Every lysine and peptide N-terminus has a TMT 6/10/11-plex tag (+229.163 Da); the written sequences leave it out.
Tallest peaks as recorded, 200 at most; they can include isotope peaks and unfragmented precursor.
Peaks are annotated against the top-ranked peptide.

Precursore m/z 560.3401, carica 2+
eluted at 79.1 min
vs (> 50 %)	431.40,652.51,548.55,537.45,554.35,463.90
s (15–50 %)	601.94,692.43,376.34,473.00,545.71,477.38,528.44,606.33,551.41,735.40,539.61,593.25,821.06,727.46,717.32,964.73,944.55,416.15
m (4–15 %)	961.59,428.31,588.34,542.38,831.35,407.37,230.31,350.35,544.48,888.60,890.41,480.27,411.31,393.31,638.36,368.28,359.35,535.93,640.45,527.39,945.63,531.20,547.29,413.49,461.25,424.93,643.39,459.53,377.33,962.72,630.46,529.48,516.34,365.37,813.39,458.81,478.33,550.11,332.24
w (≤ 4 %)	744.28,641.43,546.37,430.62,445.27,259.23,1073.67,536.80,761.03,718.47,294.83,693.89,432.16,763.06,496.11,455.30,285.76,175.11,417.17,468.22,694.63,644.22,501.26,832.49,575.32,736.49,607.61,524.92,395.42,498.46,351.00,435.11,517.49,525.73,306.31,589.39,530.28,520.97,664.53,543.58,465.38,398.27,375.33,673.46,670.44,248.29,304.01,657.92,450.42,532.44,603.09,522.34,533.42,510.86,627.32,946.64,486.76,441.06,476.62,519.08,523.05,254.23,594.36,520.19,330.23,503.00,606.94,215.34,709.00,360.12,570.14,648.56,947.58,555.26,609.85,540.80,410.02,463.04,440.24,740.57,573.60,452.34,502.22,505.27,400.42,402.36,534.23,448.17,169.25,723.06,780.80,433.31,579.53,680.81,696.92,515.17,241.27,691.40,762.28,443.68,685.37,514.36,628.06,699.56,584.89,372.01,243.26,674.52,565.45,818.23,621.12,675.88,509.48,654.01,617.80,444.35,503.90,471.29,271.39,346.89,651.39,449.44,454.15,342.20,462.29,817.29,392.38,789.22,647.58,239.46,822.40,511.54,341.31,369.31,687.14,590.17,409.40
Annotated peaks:
ion	m/z
y1	175.11
b1	393.31
y4	428.31
b2	480.27
y5	527.39
prec-H2O^2+	551.41
b3-H2O	575.32
b3	593.25
b3 13C	594.36
y6	640.45
b4	692.43
y7	727.46
b6	888.60
Leading candidate: YSLVPVGR
Estimated confidence: 90%
Modifications: only the fixed ones; Elemental formula: C49[13C]4H87N12[15N]O13; Mass error: +0.5 ppm; Share of listed intensity explained: 11%; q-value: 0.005; Source protein: Nectin-2 (Nectin2, P32507); Position in protein: 214-221

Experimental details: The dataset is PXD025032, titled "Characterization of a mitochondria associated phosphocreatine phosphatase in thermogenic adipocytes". This one is from Mus musculus. The study asks what enzyme drives futile creatine cycling in thermogenic fat cells. A purified mitochondrial fraction with phosphocreatine hydrolase activity was analysed by quantitative proteomics, identifying TNAP, and adipose tissue from mice with adipocyte TNAP depletion was compared with controls. Samples were TMTpro-multiplexed, so each run holds several conditions. Protease: trypsin. Measured on Orbitrap Fusion Lumos (CID). Low-resolution MS/MS; allow 0.5 m/z on fragment masses.